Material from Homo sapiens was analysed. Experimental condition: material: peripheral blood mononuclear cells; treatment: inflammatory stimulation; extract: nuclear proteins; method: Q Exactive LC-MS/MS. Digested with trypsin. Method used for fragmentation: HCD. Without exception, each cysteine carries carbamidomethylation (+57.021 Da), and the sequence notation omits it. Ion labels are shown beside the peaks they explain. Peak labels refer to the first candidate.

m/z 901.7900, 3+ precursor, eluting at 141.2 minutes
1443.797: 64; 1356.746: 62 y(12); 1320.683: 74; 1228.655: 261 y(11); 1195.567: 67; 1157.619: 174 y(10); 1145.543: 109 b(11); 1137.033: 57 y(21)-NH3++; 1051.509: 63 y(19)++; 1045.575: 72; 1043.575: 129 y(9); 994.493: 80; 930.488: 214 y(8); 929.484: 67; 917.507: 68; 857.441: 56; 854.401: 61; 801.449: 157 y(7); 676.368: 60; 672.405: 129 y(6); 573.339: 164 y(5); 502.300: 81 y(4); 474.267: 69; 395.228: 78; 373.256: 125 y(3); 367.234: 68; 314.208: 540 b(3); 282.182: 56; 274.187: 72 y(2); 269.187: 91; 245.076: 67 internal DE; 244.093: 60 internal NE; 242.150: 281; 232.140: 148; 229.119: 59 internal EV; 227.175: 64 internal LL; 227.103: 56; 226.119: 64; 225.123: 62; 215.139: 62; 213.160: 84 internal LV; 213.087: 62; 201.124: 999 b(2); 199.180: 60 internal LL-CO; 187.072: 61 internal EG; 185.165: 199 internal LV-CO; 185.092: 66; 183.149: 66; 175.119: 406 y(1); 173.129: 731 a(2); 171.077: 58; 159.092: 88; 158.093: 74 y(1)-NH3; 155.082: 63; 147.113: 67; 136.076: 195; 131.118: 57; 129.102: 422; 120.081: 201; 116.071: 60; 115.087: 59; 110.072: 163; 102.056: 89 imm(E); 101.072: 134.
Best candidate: SLLVSTDEGNENSKANLEEVAEVVR with an M+1 precursor 90%
Elemental formula: C112H188N32O45
Calculated monoisotopic mass: 2701.3406 Da
Cleavages seen: 16 of 24
From protein: 3'-5' exoribonuclease HELZ2 (HELZ2, Q9BYK8)
Residues: 2725-2749
Taxon: Homo sapiens
Precursor neutral mass: 2702.348 Da (M+1 peak)